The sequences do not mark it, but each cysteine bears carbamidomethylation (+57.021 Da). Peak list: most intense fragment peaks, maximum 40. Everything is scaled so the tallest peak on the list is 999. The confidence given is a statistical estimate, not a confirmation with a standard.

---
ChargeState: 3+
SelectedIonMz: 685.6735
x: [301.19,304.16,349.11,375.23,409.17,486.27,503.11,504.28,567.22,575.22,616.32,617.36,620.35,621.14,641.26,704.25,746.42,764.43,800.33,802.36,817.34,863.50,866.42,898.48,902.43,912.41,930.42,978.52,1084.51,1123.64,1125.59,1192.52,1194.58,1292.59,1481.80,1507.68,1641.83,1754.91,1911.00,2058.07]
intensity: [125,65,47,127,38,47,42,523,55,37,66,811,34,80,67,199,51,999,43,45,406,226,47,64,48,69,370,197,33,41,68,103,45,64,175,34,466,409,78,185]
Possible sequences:
1) AGPSDM(ox)ELLFDVFLETVR (99%)
Modifications: oxidation on M6 | Monoisotopic mass: 2054.0030 Da | Mass error: -2.1 ppm | Cleavages seen: 10 of 17 | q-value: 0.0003 | From protein: Multifunctional protein CAD (Cad, B2RQC6) | Species: Mus musculus | Neutral mass: 2053.999 Da | Order taken from the database: A1-M6, T16-R18
Identified fragments: 375.23 is y3 | 504.28 is y4 | 617.36 is y5 | 764.43 is y6 | 863.50 is y7 | 978.52 is y8 | 1125.59 is y9 | 575.22 is b6 | 704.25 is b7 | 817.34 is b8 | 930.42 is b9 | 1192.52 is b11 | 486.27 is y4-H2O | 746.42 is y6-H2O | 866.42 is b9-CH4SO | 912.41 is b9-H2O | 902.43 is a9

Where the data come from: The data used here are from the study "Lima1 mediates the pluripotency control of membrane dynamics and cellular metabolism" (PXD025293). Biological source: Mus musculus. The sample: treatment: proximity-dependent biotinylation of Lima1 interactors; extract: anti-biotin antibody enrichment of biotinylated peptides. Digested with trypsin. The instrument used was timsTOF Pro. Charge deconvolution was applied to those fragments whose charge was readable.